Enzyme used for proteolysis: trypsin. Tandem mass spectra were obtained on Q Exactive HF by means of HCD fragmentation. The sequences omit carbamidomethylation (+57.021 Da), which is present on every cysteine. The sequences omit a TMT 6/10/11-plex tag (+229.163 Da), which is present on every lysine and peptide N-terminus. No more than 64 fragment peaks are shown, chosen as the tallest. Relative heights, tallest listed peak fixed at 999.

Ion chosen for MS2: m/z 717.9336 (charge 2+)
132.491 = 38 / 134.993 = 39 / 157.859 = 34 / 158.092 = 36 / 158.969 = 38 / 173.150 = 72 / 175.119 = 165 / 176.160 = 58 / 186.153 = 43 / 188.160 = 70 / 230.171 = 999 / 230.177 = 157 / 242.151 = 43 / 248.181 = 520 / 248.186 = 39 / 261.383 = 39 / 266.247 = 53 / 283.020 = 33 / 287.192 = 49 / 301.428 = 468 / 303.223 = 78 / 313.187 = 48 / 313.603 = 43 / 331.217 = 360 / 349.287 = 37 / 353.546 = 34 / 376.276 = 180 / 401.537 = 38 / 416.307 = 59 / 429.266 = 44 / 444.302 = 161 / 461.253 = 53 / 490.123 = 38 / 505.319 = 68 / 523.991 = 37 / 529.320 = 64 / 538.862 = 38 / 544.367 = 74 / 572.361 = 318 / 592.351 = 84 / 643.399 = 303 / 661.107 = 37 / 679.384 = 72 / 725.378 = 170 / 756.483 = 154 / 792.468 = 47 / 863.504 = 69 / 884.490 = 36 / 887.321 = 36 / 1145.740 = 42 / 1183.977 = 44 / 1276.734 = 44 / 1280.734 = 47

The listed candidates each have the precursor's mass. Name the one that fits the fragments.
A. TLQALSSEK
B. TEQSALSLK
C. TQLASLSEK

The peptide is TLQALSSEK (A).

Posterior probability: 0.99
Assigned peaks:
* 230.17 = whole tag
* 303.22 = a1+
* 313.19 = internal LQA
* 331.22 = b1+
* 376.28 = y1+
* 416.31 = a2+
* 444.30 = b2+
* 505.32 = y2+
* 544.37 = a3+
* 572.36 = b3+
* 592.35 = y3+
* 643.40 = b4+
* 679.38 = y4+
* 756.48 = b5+
* 792.47 = y5+
* 863.50 = y6+